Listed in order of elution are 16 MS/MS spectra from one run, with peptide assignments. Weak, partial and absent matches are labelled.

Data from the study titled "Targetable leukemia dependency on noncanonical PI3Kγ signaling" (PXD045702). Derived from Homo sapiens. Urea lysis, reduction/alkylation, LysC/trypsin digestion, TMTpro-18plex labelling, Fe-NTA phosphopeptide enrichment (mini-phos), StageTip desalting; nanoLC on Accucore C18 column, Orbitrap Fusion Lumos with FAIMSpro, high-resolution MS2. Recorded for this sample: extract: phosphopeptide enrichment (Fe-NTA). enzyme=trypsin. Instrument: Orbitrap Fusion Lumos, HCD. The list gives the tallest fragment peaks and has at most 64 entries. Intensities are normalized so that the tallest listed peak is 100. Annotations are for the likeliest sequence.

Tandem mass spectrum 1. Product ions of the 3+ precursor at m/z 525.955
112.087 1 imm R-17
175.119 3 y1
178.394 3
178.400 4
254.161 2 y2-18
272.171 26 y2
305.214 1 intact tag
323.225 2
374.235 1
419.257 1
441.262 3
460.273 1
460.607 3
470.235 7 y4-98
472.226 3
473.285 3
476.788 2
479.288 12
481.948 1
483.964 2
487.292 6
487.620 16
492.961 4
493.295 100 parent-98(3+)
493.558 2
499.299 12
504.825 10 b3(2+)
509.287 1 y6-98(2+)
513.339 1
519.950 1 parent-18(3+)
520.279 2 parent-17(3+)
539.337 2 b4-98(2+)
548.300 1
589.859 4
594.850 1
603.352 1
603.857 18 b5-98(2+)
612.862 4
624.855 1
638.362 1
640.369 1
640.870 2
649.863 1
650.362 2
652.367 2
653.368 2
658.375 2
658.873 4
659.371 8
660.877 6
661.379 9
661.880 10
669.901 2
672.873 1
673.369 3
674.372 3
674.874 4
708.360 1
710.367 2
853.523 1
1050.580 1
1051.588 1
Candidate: (+304.21)-RK(+304.21)DS(+79.97)EPR
Reliability: strong, 90%
Alternative assignments: none close
Bonds covered: 3 of 6; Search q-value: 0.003; Order taken from the database: R1-D3, S4-E5

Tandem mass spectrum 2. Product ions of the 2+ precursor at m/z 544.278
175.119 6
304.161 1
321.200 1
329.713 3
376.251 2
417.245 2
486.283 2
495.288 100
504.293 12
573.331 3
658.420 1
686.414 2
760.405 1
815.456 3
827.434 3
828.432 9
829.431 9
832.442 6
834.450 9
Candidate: no confident match

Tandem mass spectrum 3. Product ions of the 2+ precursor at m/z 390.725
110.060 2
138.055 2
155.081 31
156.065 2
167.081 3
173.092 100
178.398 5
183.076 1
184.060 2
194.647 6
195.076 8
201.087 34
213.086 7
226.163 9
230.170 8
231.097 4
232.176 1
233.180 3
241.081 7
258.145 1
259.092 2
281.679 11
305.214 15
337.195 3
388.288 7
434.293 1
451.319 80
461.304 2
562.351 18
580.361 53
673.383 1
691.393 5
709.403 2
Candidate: none found

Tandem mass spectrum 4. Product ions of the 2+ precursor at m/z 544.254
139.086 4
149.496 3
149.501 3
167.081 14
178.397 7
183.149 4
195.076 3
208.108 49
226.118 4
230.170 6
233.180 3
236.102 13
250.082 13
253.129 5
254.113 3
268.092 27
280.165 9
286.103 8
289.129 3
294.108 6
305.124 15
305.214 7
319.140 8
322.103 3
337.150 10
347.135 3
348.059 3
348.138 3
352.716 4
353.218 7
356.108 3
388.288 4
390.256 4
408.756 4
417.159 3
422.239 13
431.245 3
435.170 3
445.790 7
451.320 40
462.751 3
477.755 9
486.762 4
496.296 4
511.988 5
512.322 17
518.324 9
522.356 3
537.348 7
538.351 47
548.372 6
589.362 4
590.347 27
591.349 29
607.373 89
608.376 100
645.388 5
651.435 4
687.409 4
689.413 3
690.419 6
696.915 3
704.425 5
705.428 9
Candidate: not identified

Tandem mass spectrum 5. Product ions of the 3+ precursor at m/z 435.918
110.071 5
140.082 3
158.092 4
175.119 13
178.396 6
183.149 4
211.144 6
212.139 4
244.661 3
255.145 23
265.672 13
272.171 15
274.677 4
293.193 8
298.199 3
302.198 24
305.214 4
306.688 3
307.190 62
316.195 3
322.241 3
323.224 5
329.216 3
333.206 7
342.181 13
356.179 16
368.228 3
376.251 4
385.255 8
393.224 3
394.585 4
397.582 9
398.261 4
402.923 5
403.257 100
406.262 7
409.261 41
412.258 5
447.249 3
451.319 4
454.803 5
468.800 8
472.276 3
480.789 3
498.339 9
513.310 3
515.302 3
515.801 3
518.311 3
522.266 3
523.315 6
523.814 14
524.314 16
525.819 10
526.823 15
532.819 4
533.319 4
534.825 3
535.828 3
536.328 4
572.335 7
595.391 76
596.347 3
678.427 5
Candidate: no confident match

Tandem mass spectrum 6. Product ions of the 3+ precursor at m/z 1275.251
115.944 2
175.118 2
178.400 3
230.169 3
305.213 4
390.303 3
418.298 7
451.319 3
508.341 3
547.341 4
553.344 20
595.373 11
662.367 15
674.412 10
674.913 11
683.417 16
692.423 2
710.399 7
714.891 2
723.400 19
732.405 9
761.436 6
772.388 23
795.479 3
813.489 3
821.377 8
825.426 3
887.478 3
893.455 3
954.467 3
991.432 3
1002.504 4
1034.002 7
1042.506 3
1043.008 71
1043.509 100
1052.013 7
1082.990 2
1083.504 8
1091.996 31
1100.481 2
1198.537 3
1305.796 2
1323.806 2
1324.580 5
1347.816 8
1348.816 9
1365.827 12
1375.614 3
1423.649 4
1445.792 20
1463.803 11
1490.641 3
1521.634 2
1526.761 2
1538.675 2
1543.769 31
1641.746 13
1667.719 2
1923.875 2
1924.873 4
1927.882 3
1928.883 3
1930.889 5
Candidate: unknown

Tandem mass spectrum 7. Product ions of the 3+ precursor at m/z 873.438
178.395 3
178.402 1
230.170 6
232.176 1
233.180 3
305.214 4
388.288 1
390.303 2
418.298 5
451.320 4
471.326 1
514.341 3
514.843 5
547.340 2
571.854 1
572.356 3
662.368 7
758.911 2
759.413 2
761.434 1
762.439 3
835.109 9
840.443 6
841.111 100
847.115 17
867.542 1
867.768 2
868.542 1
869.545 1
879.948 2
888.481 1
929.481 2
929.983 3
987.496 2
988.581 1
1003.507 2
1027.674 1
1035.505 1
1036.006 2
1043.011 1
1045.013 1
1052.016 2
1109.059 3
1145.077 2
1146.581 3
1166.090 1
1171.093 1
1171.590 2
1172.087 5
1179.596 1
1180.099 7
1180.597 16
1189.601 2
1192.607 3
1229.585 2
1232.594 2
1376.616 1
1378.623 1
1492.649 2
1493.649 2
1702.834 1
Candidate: unknown

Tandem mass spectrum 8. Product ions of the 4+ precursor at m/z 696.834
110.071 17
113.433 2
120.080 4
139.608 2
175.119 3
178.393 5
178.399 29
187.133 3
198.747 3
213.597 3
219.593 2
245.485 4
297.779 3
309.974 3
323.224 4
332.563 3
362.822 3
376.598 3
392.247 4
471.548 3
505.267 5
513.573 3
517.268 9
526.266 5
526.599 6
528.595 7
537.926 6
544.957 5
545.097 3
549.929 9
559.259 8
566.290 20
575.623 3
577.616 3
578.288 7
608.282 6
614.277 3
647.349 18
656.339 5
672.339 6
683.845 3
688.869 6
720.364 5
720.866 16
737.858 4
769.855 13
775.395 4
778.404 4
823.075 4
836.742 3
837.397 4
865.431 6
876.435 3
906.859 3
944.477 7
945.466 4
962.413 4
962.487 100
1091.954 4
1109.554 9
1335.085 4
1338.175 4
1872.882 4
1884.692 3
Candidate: no peptide assigned

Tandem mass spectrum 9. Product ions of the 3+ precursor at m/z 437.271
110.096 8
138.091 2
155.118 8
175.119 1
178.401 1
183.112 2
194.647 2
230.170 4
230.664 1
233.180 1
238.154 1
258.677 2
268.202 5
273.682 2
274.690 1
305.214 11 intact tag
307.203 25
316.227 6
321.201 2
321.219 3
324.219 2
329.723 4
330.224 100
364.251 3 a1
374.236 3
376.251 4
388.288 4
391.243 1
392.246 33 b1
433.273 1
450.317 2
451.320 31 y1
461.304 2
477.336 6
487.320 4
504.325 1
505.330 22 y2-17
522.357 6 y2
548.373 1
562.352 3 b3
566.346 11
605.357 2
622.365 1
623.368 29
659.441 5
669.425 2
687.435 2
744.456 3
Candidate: (+304.21)-SGLPEAK(+304.21)
Reliability: very weak, 25%
Alternative assignments: (+304.21)-SLGPEAK(+304.21), very weak, 20%; another sequence or form, weak, 55%
Two adjacent residues could be the other way round.

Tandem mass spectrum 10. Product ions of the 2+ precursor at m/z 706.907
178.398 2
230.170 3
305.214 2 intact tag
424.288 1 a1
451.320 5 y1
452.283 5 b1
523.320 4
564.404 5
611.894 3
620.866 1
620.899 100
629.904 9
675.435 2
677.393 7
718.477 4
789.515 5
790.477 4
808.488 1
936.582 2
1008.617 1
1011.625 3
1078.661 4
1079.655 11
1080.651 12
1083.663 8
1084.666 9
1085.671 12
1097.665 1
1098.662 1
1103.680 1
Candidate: (+304.21)-FNPPSDK(+304.21)
Reliability: very weak, 30%
Alternative assignments: another sequence or form, moderate, 70%

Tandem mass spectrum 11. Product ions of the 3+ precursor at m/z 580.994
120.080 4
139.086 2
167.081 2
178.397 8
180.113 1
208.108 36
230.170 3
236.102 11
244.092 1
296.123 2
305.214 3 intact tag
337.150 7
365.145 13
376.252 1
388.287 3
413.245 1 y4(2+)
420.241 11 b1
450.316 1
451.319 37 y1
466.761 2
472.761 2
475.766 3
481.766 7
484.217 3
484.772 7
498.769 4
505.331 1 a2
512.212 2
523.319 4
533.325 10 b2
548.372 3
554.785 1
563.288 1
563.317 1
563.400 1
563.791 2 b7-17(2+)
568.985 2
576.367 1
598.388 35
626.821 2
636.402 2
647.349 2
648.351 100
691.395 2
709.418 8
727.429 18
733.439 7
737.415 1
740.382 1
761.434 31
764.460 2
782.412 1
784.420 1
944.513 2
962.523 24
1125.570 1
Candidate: (+304.21)-DLM(+15.99)VHNIM(+15.99)K(+304.21)
Reliability: very weak, 35%
Alternative assignments: another sequence or form, moderate, 65%

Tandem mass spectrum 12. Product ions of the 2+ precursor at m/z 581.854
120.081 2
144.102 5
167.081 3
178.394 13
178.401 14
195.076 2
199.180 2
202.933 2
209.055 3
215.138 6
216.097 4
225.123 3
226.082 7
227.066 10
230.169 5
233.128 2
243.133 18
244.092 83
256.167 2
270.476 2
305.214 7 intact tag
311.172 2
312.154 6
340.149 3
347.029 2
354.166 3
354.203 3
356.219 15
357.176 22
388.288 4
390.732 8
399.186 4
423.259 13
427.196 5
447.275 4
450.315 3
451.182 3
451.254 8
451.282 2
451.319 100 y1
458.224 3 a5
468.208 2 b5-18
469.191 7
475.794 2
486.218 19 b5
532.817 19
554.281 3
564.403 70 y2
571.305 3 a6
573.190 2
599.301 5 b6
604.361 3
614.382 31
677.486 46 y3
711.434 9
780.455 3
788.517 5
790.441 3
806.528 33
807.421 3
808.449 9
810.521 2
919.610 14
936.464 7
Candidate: (+42.01)-ADSGLLLK(+304.21)
Reliability: weak, 40%
Alternative assignments: another sequence or form, weak, 60%

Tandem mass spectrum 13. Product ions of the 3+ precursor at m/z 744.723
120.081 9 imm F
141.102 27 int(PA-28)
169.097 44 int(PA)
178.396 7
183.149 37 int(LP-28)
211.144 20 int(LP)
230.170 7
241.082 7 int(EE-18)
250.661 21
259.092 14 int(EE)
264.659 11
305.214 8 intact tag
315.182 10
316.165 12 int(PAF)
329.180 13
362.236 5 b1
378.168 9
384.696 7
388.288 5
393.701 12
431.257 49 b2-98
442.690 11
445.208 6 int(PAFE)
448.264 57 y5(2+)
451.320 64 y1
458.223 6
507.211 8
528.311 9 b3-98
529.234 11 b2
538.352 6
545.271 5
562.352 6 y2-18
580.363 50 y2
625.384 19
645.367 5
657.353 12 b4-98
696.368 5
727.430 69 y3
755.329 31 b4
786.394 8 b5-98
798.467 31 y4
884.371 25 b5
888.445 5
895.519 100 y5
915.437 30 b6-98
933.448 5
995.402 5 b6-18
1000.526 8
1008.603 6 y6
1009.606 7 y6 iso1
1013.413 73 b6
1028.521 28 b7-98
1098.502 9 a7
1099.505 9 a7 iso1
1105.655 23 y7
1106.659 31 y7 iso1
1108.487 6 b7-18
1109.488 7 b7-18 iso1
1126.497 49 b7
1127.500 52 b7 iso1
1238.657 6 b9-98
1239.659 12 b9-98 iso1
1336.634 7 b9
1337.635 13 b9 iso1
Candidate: (+304.21)-GS(+79.97)PEEELPLPAFEK(+304.21) with an M+1 precursor
Reliability: strong, 90%
Alternative assignments: none close
Bonds covered: 12 of 13; Order taken from the database: P3-E4

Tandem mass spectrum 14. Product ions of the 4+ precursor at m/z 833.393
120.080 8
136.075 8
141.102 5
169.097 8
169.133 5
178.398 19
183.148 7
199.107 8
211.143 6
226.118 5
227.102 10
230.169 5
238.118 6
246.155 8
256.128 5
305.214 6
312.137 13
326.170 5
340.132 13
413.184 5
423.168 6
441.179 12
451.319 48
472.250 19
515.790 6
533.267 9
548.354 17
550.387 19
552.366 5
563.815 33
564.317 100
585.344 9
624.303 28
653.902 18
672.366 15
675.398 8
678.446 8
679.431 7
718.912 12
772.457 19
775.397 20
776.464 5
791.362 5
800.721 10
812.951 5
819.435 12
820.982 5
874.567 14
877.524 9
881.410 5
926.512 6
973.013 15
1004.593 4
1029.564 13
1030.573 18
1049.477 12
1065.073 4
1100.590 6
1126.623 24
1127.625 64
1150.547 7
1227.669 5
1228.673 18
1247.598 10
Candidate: not identified

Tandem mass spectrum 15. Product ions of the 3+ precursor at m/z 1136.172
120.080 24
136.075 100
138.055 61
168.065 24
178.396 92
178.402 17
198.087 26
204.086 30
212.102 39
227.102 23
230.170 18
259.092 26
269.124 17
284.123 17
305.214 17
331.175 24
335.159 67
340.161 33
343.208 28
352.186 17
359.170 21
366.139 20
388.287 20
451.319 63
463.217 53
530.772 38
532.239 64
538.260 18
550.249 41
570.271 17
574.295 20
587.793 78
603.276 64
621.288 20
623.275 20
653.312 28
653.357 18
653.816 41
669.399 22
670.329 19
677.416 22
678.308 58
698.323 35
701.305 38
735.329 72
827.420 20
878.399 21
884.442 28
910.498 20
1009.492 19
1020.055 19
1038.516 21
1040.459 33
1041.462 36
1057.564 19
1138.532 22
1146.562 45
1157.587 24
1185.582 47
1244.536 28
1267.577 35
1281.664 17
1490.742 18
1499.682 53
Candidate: not identified

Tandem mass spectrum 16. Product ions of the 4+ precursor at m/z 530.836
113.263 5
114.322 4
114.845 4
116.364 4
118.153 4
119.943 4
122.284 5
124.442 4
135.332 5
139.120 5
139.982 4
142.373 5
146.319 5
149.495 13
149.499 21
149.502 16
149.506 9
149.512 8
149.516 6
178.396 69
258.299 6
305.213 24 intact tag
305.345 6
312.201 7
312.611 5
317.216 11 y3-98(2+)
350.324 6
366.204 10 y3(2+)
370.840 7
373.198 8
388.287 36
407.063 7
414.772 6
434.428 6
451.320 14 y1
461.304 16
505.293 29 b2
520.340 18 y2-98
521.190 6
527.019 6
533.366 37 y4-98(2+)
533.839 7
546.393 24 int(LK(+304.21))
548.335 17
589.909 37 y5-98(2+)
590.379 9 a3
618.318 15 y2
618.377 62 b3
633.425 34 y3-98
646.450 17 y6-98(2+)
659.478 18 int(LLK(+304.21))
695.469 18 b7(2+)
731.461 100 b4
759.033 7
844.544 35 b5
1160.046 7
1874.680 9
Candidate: (+304.21)-AELLLLK(+304.21)LS(+79.97)K(+304.21)
Reliability: very strong, 99%
Alternative assignments: none close
Bonds covered: 7 of 9; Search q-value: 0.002; Order taken from the database: A1-E2, L6-K7